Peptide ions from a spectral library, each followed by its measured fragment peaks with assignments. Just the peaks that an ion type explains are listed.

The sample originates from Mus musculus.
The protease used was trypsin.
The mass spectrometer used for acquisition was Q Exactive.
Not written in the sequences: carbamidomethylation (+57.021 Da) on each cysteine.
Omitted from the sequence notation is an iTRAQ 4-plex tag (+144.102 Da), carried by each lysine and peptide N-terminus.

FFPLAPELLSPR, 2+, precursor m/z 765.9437
```text
102.0550=74 "immonium E"
120.0810=587 "immonium F"
145.1080=558 "tag ion"
175.1190=355 "y1"
255.1450=145 "y2-NH3"
264.1830=78 "a1"
272.1710=129 "y2"
282.1810=89 "internal PLA"
292.1780=335 "b1"
298.1380=76 "internal APE"
340.1850=207 "internal PEL"
342.1780=73 "y3-NH3"
359.2050=98 "y3"
585.3720=179 "y5"
649.3850=86 "b4"
811.4680=335 "y7"
882.5030=188 "y8"
995.5850=123 "y9"
1092.6400=999 "y10"
1239.7080=234 "y11"
```
Assignment confidence: 0.99

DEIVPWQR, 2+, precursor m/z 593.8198
```text
101.0710=133 "immonium Q"
102.0550=110 "immonium E"
145.1080=493 "tag ion"
158.0920=136 "y1-NH3"
159.0920=76 "immonium W"
175.1190=672 "y1"
260.1360=360 "b1"
286.1510=141 "y2-NH3"
361.1830=146 "a2"
389.1790=673 "b2"
412.1970=67 "internal PWQ"
474.2680=168 "a3"
489.2570=245 "y3"
502.2630=890 "b3"
569.2830=413 "y4-NH3"
586.3090=999 "y4"
601.3320=454 "b4"
685.3780=405 "y5"
798.4630=365 "y6"
927.5050=481 "y7"
```
Assignment confidence: 0.99

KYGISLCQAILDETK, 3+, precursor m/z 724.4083
```text
101.0710=130 "immonium Q"
133.0430=234 "immonium C(cam)"
136.0760=293 "immonium Y"
145.1080=545 "tag ion"
291.2150=999 "y1"
319.1990=101 "b3^2"
360.1330=93 "internal CQA"
375.7410=144 "b4^2"
392.2620=422 "y2"
410.2520=226 "b5-H2O^2"
417.3060=66 "b1"
419.2570=301 "b5^2"
466.7940=109 "b6-H2O^2"
475.8000=189 "b6^2"
503.2960=217 "y3-H2O"
521.3050=305 "y3"
555.8150=183 "b7^2"
619.8460=244 "b8^2"
636.3330=366 "y4"
637.3910=114 "b3"
655.3640=89 "b9^2"
722.4800=117 "a4"
749.4160=458 "y5"
750.4830=161 "b4"
819.4980=253 "b5-H2O"
837.5100=137 "b5"
862.5030=167 "y6"
932.5870=90 "b6-H2O"
950.5940=119 "b6"
```
Assignment confidence: 0.99

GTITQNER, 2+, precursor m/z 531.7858
```text
112.0870=71 "immonium R-NH3"
145.1080=485 "tag ion"
158.0920=164 "y1-NH3"
174.1340=249 "a1"
175.1190=999 "y1"
202.1300=265 "b1"
275.1830=205 "a2"
285.1680=69 "b2-H2O"
287.1350=63 "y2-NH3"
303.1780=534 "b2"
304.1610=101 "y2"
388.2680=337 "a3"
398.2530=93 "b3-H2O"
401.1780=200 "y3-NH3"
416.2630=418 "b3"
418.2060=109 "y3"
499.3010=318 "b4-H2O"
517.3100=146 "b4"
522.7820=443 "precursor-H2O^2"
529.2350=67 "y4-NH3"
546.2620=196 "y4"
627.3580=126 "b5-H2O"
630.2820=101 "y5-NH3"
645.3690=175 "b5"
647.3110=865 "y5"
759.4110=181 "b6"
760.3960=378 "y6"
843.4290=56 "y7-H2O"
861.4420=548 "y7"
888.4520=98 "b7"
```
Assignment confidence: 0.99

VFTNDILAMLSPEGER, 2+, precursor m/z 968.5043
```text
104.0530=63 "immonium M"
112.0870=66 "immonium R-NH3"
120.0810=286 "immonium F"
145.1080=710 "tag ion"
157.0970=85 "internal SP-CO"
158.0920=110 "y1-NH3"
167.0810=154 "internal SP-H2O"
175.1190=600 "y1"
185.0920=73 "internal SP"
199.1080=99 "internal PE-CO"
201.1230=88 "internal LS"
216.1820=314 "a1"
221.1280=58 "internal FT-CO"
227.1020=155 "internal PE"
230.0760=45 "internal ND"
244.1770=527 "b1"
249.1230=51 "internal FT"
284.1240=75 "internal PEG"
298.2130=47 "internal ILA"
331.1240=65 "internal TND"
343.1620=69 "internal NDI"
344.1560=89 "y3-NH3"
361.1830=528 "y3"
391.2450=155 "b2"
413.1670=80 "internal PEGE"
427.2180=95 "internal LSPE"
474.2840=218 "b3-H2O"
478.1930=113 "internal FTND"
490.2260=51 "y4"
492.2930=75 "b3"
570.2510=439 "y5-NH3"
587.2780=273 "y5"
606.3380=171 "b4"
657.2860=103 "y6-NH3"
674.3100=234 "y6"
704.3430=93 "b5-NH3"
721.3640=999 "b5"
787.3950=187 "y7"
806.4550=67 "a6"
817.4190=94 "b6-NH3"
834.4520=192 "b6"
918.4330=230 "y8"
947.5280=117 "b7"
989.4740=346 "y9"
1018.5640=76 "b8"
1102.5570=449 "y10"
1215.6420=466 "y11"
1330.6689=145 "y12"
1444.7140=143 "y13"
1545.7520=134 "y14"
```
Assignment confidence: 0.99